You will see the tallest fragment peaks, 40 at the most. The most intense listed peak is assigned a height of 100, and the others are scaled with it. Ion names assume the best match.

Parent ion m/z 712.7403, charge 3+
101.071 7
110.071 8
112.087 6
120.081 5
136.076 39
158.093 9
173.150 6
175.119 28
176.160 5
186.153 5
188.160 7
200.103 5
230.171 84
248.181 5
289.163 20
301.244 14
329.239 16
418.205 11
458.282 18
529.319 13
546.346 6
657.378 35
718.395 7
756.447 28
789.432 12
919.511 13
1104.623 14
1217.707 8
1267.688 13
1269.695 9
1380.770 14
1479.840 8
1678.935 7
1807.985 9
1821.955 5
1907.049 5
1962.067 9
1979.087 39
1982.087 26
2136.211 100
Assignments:
| m/z | ion |
|---|---|
| 175.119 | y(1) +R |
| 289.163 | y(3) +GG |
| 418.205 | y(4) +E |
| 1104.623 | y(8) |
| 1217.707 | y(9) +I |
| 1380.770 | y(10) +Y |
| 1479.840 | y(11) +V |
| 1678.935 | y(13) +AQ |
| 1807.985 | y(14) +E |
| 329.239 | b(1) +(+229.16)-V |
| 458.282 | b(2) +E |
| 529.319 | b(3) +A |
| 657.378 | b(4) +Q |
| 756.447 | b(5) +V |
| 919.511 | b(6) +Y |
| 158.093 | y(1)-NH3 |
| 301.244 | a(1) |
| 2136.211 | prec |
| 200.103 | int(AQ) |
| 101.071 | Imm-Q |
| 112.087 | Imm-R-NH3 |
| 136.076 | Imm-Y |
| 230.171 | intact tag |
Candidates, best first:
1. (+229.16)-VEAQVYILSK(+229.16)EEGGR - secure, 99%
Modified residues: a TMT 6/10/11-plex tag on the N-terminus and a TMT 6/10/11-plex tag on K10
Chemical formula: C89[13C]8H160N22[15N]2O29
Monoisotopic mass: 2135.1992 Da
Matched intensity: 75%
Order not shown by the fragments: L8-E11

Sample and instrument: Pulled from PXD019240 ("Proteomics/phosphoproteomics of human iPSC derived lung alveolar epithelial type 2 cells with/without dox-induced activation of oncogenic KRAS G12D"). Sample: Homo sapiens. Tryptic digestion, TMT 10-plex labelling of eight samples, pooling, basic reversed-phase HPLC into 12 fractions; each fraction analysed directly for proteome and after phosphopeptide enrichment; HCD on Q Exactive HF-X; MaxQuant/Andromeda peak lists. Sample conditions: strain: iPSC line with NKX2-1 GFP and SFTPC tdTomato reporters; material: iPSC-derived alveolar epithelial type 2 cells; genotype: doxycycline-inducible KRAS G12D in AAVS1; extract: whole proteome; tmt mix: doxycycline vs vehicle. The enzyme used for digestion was trypsin. Analysis was carried out on Q Exactive HF-X. The software merged each recognised isotope cluster into one peak at charge 1.